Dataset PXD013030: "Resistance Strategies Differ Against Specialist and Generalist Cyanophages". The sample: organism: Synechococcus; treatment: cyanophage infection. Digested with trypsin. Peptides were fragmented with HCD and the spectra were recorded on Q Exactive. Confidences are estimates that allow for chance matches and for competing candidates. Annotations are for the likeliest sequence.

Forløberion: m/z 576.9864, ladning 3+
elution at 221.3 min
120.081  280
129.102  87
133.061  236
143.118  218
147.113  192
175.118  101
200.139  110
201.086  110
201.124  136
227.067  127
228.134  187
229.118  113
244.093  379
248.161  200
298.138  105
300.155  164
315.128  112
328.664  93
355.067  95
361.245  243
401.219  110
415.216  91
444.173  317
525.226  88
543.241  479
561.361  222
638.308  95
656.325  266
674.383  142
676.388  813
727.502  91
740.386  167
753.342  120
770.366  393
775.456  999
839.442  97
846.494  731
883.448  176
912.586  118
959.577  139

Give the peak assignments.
{"147.11": "y1 +K", "248.16": "y2 +T", "361.25": "y3 +I", "561.36": "y5 +SI", "676.39": "y6 +D", "775.46": "y7 +V", "846.49": "y8 +A", "959.58": "y9 +L", "244.09": "b2 +DQ", "315.13": "b3 +A", "444.17": "b4 +E", "543.24": "b5 +V", "656.33": "b6 +L", "770.37": "b7 +N", "883.45": "b8 +L", "129.10": "y1-H2O", "227.07": "b2-NH3", "525.23": "b5-H2O", "638.31": "b6-H2O", "753.34": "b7-NH3", "200.14": "internal-LN-CO", "201.09": "internal-AE", "201.12": "internal-SI", "228.13": "internal-LN", "229.12": "internal-EV", "300.16": "internal-AEV", "415.22": "internal-VDSI"}

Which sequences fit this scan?
DQAEVLNLAVDSIITK (99%)

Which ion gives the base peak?
The peak at m/z 775.456 is the ion y7, which here means the last 7 residues (VDSIITK), charge 1+.

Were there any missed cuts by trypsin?
No, none.